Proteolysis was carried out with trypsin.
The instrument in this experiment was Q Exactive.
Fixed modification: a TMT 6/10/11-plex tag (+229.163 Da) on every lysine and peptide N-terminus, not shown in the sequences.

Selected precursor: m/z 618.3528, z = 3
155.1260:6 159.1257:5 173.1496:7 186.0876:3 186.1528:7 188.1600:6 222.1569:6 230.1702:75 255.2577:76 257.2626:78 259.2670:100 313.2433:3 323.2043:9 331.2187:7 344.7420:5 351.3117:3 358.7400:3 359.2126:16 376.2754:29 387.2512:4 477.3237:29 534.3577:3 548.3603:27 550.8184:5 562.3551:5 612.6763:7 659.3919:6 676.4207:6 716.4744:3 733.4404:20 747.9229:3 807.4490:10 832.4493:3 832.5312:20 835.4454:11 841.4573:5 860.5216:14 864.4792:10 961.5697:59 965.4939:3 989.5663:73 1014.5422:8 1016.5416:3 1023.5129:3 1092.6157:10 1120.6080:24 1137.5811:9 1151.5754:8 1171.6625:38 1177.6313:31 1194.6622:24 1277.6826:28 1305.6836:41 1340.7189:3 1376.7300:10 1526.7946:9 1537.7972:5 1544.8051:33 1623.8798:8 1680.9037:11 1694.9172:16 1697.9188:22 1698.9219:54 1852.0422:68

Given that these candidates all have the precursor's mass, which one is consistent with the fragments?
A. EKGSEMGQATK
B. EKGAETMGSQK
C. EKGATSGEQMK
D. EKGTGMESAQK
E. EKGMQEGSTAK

A, EKGSEMGQATK.

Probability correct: 99%
Matched peaks: {"tag ion": 230.1702, "a1": 331.2187, "b2++": 358.7400, "b1": 359.2126, "y1": 376.2754, "b3++": 387.2512, "y2": 477.3237, "y3": 548.3603, "parent-NH3+++": 612.6763, "y4-NH3": 659.3919, "y4": 676.4207, "b2": 716.4744, "y5": 733.4404, "y10++": 747.9229, "a4": 832.5312, "b4": 860.5216, "y6": 864.4792, "a5": 961.5697, "b5": 989.5663, "a6": 1092.6157, "b6": 1120.6080, "y9": 1137.5811, "b7": 1177.6313, "b8": 1305.6836, "b9": 1376.7300}